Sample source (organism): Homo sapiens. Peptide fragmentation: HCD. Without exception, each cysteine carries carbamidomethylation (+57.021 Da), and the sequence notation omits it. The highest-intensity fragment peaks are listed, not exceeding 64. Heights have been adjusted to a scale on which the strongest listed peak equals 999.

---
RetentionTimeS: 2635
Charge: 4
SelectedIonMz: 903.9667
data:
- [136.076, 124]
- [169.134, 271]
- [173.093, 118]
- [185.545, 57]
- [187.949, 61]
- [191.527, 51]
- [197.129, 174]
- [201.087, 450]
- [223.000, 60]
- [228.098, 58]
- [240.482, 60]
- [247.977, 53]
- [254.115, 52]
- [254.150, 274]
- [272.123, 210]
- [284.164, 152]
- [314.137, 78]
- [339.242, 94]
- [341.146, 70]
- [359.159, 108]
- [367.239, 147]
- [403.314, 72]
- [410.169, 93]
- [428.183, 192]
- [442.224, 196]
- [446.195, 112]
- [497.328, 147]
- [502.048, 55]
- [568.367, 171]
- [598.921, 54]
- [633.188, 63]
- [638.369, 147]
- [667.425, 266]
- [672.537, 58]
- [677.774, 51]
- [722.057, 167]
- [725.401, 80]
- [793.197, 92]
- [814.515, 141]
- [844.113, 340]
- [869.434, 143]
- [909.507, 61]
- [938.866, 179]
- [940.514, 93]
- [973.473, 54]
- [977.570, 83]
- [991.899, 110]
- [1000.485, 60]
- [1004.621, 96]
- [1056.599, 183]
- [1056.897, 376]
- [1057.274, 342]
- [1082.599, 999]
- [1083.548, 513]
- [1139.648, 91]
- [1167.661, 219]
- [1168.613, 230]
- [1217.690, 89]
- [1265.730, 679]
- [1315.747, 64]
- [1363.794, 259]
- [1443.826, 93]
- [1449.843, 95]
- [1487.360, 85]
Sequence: AEASSPVSASPVPVGIPTSPKQESASSSYFVAPRPK (90%)
Modifications: none | Formula: C160H254N42O53 | Bond coverage: 12 of 35 | Protein: Synaptopodin-2 (SYNPO2, Q9UMS6) | Location: 1038-1073 | Species: Homo sapiens | Stretches of unproven order: A1-E2, P6-S10, P11-V12, P13-I16, P17-S28, P33-K36
Peak labels:
* 136.076 = immonium Y
* 173.093 = a2
* 201.087 = b2
* 254.115 = b3-H2O
* 272.123 = b3
* 284.164 = internal SPV
* 341.146 = b4-H2O
* 359.159 = b4
* 367.239 = internal PVGI
* 428.183 = b5-H2O
* 446.195 = b5
* 497.328 = y4
* 568.367 = y5
* 667.425 = y6
* 722.057 = y20+++
* 814.515 = y7
* 844.113 = y24+++
* 909.507 = y26+++
* 977.570 = y8
* 1083.548 = b12